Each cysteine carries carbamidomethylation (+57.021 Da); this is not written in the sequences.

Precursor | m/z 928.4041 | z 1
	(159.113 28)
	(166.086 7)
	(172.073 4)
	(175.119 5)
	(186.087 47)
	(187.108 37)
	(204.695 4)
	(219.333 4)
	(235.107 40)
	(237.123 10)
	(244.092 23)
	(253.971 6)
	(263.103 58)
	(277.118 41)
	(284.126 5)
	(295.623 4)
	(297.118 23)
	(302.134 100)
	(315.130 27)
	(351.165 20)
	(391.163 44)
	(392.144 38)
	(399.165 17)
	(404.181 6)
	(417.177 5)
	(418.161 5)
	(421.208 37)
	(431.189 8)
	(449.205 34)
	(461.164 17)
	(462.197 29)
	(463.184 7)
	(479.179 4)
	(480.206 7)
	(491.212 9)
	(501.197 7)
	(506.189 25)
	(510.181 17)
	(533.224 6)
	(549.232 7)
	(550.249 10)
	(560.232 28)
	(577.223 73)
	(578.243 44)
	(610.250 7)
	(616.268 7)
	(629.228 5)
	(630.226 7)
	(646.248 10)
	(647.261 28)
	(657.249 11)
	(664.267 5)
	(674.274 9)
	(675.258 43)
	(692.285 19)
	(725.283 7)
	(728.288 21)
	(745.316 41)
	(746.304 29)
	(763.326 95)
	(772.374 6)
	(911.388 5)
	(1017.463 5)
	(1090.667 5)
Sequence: SVDFENAF, probability 99%
Modifications: none | Elemental formula: C42H57N9O15 | Precursor error: -0.6 ppm | Explained intensity: 77% | Bonds covered: 6 of 7 | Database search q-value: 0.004 | Protein's organism: Nematostella vectensis | Observed mass: 927.397 Da
Fragment annotation: a2 (159.113) | y1 (166.086) | internal-NA (186.087) | b2 (187.108) | internal-DF-CO (235.107) | y2 (237.123) | internal-EN (244.092) | internal-DF (263.103) | internal-FE (277.118) | internal-ENA-H2O (297.118) | b3 (302.134) | internal-ENA (315.130) | y3 (351.165) | internal-FEN (391.163) | internal-DFE (392.144) | a4 (421.208) | b4-H2O (431.189) | b4 (449.205) | y4-H2O (462.197) | y4-NH3 (463.184) | y4 (480.206) | internal-VDFE (491.212) | internal-DFEN (506.189) | a5 (550.249) | b5-H2O (560.232) | b5 (578.243) | y5-NH3 (610.250) | b6-H2O (674.274) | b6-NH3 (675.258) | b6 (692.285) | y6-NH3 (725.283) | b7-H2O (745.316) | b7-NH3 (746.304) | b7 (763.326) | precursor-NH3 (911.388)

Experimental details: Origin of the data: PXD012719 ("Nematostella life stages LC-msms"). Material from Nematostella vectensis was analysed. Digestion: trypsin. Which instrument? Q Exactive. These are deconvoluted peaks, so an ion of higher charge, the precursor included, can appear at its 1+ m/z.